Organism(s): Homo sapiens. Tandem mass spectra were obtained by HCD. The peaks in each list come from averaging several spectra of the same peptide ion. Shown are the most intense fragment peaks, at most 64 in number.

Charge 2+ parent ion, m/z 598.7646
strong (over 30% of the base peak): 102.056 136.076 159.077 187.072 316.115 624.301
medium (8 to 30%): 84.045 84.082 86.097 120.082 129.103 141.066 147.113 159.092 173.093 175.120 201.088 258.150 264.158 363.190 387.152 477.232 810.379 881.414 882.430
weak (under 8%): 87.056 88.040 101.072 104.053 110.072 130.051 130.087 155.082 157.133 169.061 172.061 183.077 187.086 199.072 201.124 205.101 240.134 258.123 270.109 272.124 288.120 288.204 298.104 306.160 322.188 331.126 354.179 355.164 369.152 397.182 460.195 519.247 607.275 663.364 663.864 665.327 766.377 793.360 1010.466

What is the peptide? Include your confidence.
DAEAWFNEKS
P(correct): 0.99

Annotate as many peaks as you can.
84.045 [imm E-H2O], 84.082 [imm K-NH3], 87.056 [imm N], 88.040 [a1+], 102.056 [imm E], 120.082 [imm F], 159.077 [a2+], 159.092 [imm W], 169.061 [b2-H2O+], 173.093 [internal-AE-CO], 183.077 [internal-AE-H2O], 187.072 [b2+], 201.088 [internal-AE], 240.134 [internal-EK-H2O], 258.123 [internal-AW], 258.150 [internal-EK], 272.124 [internal-AEA], 288.120 [a3+], 298.104 [b3-H2O+], 316.115 [b3+], 363.190 [y3+], 387.152 [b4+], 397.182 [y6-NH3++], 477.232 [y4+], 607.275 [y5-NH3+], 624.301 [y5+], 793.360 [y6-NH3+], 810.379 [y6+], 881.414 [y7+], 882.430 [y7+ M+1], 1010.466 [y8+]

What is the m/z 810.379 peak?
Identity of m/z 810.379: y6+ - the last 6 residues (WFNEKS), charge 1+.